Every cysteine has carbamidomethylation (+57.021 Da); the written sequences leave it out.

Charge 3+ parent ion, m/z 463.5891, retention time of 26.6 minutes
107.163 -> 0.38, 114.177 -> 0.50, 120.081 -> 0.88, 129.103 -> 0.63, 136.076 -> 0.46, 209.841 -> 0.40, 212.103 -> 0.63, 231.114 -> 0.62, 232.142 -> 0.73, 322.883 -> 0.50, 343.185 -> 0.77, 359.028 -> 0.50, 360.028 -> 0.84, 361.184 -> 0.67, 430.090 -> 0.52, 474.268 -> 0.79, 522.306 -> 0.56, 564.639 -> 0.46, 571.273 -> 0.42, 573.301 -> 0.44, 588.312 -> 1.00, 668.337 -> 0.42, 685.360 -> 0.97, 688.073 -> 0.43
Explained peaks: 588.312 [y5]; 685.360 [y6]; 120.081 [imm F]; 474.268 [y4]; 343.185 [y6^2]; 232.142 [y2]; 361.184 [y3]; 212.103 [internal PN]; 573.301 [b5-18]; 668.337 [y6-17]
Peptide: KVEFSLPNLEGR (very likely)
Modified residues: none
Precursor mass error: -0.4 ppm
Cleavages seen: 5 of 11
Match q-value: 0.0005
Protein: 26S proteasome regulatory subunit 7 homolog (H312_01220, A0A059F2V3)
Residues: 326-337
Observed mass: 1387.745 Da
Order not fixed by the main ion series: K1-L6, G11-R12

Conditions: Sample from Anncaliia algerae. Recorded for this sample: material: purified polar tubes from germinated spores; extract: sequential extract: 2.5% SDS, then 2.5% SDS with 100 mM DTT. Peptides were generated by digestion with trypsin. Peptides were fragmented with HCD and the spectra were recorded on Q Exactive HF.